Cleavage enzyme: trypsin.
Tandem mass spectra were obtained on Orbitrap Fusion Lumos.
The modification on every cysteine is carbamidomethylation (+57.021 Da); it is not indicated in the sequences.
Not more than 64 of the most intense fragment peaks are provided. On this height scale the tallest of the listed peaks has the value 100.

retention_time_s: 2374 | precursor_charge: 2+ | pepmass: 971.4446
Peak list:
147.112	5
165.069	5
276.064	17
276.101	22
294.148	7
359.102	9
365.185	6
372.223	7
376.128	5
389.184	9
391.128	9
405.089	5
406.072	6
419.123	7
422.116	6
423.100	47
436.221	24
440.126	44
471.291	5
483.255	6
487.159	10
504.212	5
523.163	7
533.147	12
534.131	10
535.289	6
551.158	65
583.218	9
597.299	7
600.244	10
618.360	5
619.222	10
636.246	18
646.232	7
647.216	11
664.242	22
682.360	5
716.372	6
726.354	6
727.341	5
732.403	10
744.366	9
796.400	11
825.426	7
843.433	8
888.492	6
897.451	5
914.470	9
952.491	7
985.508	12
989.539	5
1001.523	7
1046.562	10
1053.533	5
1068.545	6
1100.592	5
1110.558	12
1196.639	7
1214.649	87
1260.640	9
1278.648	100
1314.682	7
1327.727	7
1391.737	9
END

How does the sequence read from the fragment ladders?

For the precursor at m/z 971.4446 in charge state 2+, the neutral mass is 1940.875 Da.

y ions, from the C-terminus, starting at water plus a proton (19.018):
y1 147.112: +128.094 = K
y2 294.148: +147.036 = M(+15.99)
y3 365.185: +71.037 = A
y4 436.221: +71.036 = A
y5 535.289: +99.068 = V
y6 682.360: +147.071 = F
y7 796.400: +114.040 = N
y 952.491: +156.091 = perhaps R, or G + V (order unknown)
y 1053.533: +101.042 = T
y 1110.558: +57.025 = G
y 1278.648: +168.090 = perhaps A + P (order unknown)
y 1391.737: +113.089 = L/I
How far from the last y ion to MH+? 550.14 = a stretch of undetermined residues

The b ions, taken from the N-terminus, build up from a proton (1.007):
b2 276.064: +275.057 = perhaps C(+57.02) + D (order unknown)
b3 423.100: +147.036 = M(+15.99)
b4 551.158: +128.058 = Q
b5 664.242: +113.084 = L/I

These singly charged ions give only part of the sequence: <275.057>M(+15.99)QL<168.090>GT<156.091>NFVAAM(+15.99)K. Any L could be I.

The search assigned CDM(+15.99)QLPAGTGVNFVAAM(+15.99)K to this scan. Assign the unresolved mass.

275.057: C(+57.02)D, 275.058 by calculation
168.090: PA, 168.090 by calculation
156.091: GV, 156.090 by calculation
Peptide mass: 1940.879 Da (calculated).

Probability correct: 99%
Peaks accounted for:
1278.648	y13+
1214.649	y13-CH4SO+
551.158	b4+
423.100	b3+
436.221	y4+
664.242	b5+
276.101	internal M(+15.99)Q
636.246	a5+
276.064	b2+
533.147	b4-H2O+
1110.558	y11+
647.216	b5-NH3+
796.400	y7+
600.244	b5-CH4SO+
732.403	y7-CH4SO+
1046.562	y11-CH4SO+
534.131	b4-NH3+
487.159	b4-CH4SO+
391.128	internal DM(+15.99)Q
1260.640	y13-H2O+
359.102	b3-CH4SO+
1391.737	y14+
389.184	internal M(+15.99)QL
372.223	y4-CH4SO+
523.163	a4+
646.232	b5-H2O+
294.148	y2+
952.491	y9+
1327.727	y14-CH4SO+
365.185	y3+
535.289	y5+
483.255	internal PAGTGV
888.492	y9-CH4SO+
405.089	b3-H2O+
1053.533	y10+
471.291	y5-CH4SO+
618.360	y6-CH4SO+
504.212	internal DM(+15.99)QL
682.360	y6+
989.539	y10-CH4SO+
147.112	y1+